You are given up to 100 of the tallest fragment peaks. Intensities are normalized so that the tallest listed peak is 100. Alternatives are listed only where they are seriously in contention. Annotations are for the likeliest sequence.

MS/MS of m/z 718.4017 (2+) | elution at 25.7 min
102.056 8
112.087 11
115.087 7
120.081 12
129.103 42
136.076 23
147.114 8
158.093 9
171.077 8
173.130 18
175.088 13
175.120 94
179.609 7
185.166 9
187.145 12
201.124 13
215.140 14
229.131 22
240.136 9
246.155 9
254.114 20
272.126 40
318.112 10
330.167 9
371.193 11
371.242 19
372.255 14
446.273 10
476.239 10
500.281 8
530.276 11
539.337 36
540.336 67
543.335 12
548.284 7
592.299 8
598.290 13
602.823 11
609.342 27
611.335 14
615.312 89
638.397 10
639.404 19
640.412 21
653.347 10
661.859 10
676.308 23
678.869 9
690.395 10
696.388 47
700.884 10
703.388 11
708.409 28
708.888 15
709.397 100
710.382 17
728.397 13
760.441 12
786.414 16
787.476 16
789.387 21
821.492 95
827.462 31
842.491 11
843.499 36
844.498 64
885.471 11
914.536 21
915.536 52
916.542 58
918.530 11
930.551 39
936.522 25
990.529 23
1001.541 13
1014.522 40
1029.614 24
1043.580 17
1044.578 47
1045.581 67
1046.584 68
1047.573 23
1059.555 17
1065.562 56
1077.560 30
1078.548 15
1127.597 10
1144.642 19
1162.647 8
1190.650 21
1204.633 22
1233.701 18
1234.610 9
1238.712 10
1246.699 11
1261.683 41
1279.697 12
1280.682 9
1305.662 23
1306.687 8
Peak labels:
m/z 175.120: y1 +R
m/z 246.155: y2 +A
m/z 446.273: y4 +SI
m/z 609.342: y5 +Y
m/z 708.409: y6 +V
m/z 821.492: y7 +L
m/z 936.522: y8 +D
m/z 1065.562: y9 +E
m/z 611.335: y10++ +R
m/z 661.859: y11++ +T
m/z 215.140: b2 +IT
m/z 371.242: b3 +R
m/z 500.281: b4 +E
m/z 615.312: b5 +D
m/z 728.397: b6 +L
m/z 827.462: b7 +V
m/z 990.529: b8 +Y
m/z 1077.560: b9 +S
m/z 1190.650: b10 +I
m/z 1261.683: b11 +A
m/z 158.093: y1-NH3
m/z 229.131: y2-NH3
m/z 690.395: y6-H2O
m/z 1204.633: y10-NH3
m/z 602.823: y10-NH3++
m/z 653.347: y11-NH3++
m/z 598.290: b5-NH3
m/z 710.382: b6-H2O
m/z 1059.555: b9-H2O
m/z 530.276: b9-H2O++
m/z 187.145: a2
m/z 1162.647: a10
m/z 709.397: prec-H2O++
m/z 173.130: internal SI-CO
m/z 201.124: internal SI
m/z 102.056: Imm-E
m/z 112.087: Imm-R-NH3
m/z 136.076: Imm-Y
Match: ITREDLVYSIAR
Match confidence: confident, 99%
Molecular formula: C63H106N18O20
Mass error: +4.0 ppm
Bonds covered: 11 of 11
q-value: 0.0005
Measured neutral mass: 1434.789 Da
Peptide ends: one end was not made by the enzyme
Order taken from the database: none

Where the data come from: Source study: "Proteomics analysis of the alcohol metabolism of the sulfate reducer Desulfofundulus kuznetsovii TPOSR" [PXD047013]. This sample is of Desulfofundulus sp. TPOSR origin. Digested with trypsin. The instrument was Orbitrap Exploris 480, and the fragmentation method was HCD.